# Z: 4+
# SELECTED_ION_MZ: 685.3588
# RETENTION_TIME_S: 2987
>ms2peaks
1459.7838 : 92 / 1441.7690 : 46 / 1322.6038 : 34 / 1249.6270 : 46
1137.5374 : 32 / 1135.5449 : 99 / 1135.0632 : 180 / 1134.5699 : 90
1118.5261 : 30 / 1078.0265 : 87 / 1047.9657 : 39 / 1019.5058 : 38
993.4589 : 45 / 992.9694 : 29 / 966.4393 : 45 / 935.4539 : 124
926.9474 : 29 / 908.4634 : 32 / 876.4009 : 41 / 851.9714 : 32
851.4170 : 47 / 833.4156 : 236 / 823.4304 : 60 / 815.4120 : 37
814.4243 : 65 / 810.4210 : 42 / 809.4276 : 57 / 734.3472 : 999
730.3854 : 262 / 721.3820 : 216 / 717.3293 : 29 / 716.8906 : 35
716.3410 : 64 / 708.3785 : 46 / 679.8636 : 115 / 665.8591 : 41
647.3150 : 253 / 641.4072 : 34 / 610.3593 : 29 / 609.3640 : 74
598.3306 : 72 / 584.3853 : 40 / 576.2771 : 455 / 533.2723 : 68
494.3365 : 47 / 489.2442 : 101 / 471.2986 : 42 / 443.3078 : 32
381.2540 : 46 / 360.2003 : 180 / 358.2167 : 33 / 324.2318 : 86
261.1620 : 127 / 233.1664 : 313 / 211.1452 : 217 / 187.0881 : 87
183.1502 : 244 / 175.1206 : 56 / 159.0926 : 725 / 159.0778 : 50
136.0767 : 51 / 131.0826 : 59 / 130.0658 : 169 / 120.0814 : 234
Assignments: [(175.12, "y1 +R"), (360.20, "y3 +GQ"), (489.24, "y4 +E"), (576.28, "y5 +S"), (647.32, "y6 +A"), (734.35, "y7 +S"), (833.42, "y8 +V"), (1019.51, "y9 +W"), (851.42, "y14^2"), (935.45, "y16^2 +PA"), (992.97, "y17^2 +D"), (1078.03, "y19^2 +GI"), (1134.57, "y20^2 +L"), (261.16, "b2 +FL"), (358.22, "b3 +P"), (471.30, "b4 +I"), (584.39, "b5 +L"), (641.41, "b6 +G"), (716.34, "y7-18"), (717.33, "y7-17"), (815.41, "y8-18"), (926.95, "y16-17^2"), (233.17, "a2"), (443.31, "a4"), (131.08, "internal-SA-28"), (159.08, "internal-SA"), (183.15, "internal-LP-28"), (211.15, "internal-LP"), (324.23, "internal-LPI"), (381.25, "internal-PILG"), (494.34, "internal-PILGI"), (609.36, "internal-PILGID"), (120.08, "imm. F"), (136.08, "imm. Y"), (159.09, "imm. W"), (1135.06, "y20^2+i")]
Best hit: FLPILGIDPARFDYTWVSASEGQR
Confidence in the match: near certain, 99%
Lower-ranked matches: none close
Chemical formula: C127H188N32O36; Calculated monoisotopic mass: 2737.3864 Da; Precursor mass error: +7.2 ppm; Protein match: Hydrogenase iron-sulfur subunit (C3Y92_00570, A0A4P6HF81); Residues: 94-117; Residues the ladder does not order: F1-L2, P9-A10, R11-T15, G22-Q23

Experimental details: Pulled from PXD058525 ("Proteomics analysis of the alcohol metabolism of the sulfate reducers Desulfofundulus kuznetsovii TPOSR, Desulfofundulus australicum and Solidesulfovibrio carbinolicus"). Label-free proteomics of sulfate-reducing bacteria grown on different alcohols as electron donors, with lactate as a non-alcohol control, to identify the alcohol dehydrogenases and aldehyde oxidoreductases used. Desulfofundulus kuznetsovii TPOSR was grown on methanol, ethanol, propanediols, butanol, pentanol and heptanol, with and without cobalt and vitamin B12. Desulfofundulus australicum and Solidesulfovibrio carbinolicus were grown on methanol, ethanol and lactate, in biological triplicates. Sample details: material: cells; genotype: wild type; treatment: electron donor: methanol; dose: 20 mM; medium: sulfate basal medium with cobalt and vitamin B12; time: mid-exponential phase. Peptides were produced with trypsin as the protease. Mass spectrometer: Orbitrap Exploris 480. Fragmentation method: HCD.